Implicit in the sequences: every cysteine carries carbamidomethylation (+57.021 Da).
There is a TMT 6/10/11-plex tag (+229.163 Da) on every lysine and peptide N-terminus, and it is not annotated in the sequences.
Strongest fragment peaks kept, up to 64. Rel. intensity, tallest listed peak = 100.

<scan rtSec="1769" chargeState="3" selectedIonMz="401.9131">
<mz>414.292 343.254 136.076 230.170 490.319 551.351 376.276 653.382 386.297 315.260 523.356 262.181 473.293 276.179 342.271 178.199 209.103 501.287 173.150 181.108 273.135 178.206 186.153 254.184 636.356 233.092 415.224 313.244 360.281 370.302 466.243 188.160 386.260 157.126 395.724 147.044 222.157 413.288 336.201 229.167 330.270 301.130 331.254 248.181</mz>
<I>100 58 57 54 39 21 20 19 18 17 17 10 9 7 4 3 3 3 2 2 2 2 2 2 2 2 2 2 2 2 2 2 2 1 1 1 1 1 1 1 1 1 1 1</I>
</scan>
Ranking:
#1 AIGWGNK 75%
Neutral mass: 1202.717 Da
Annotated peaks: whole tag = 230.170; int. GWG = 301.130; y1 = 376.276; a2 = 386.297; y5++ = 395.724; b2 = 414.292; y2-NH3 = 473.293; y2 = 490.319

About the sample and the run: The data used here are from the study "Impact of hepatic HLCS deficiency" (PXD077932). The material is from Mus musculus. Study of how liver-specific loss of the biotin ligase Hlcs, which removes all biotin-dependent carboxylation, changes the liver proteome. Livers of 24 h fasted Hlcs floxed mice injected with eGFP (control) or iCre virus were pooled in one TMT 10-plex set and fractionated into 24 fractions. Cleavage enzyme: trypsin. The fragmentation method was HCD, and the measurements were made on Orbitrap Fusion Lumos.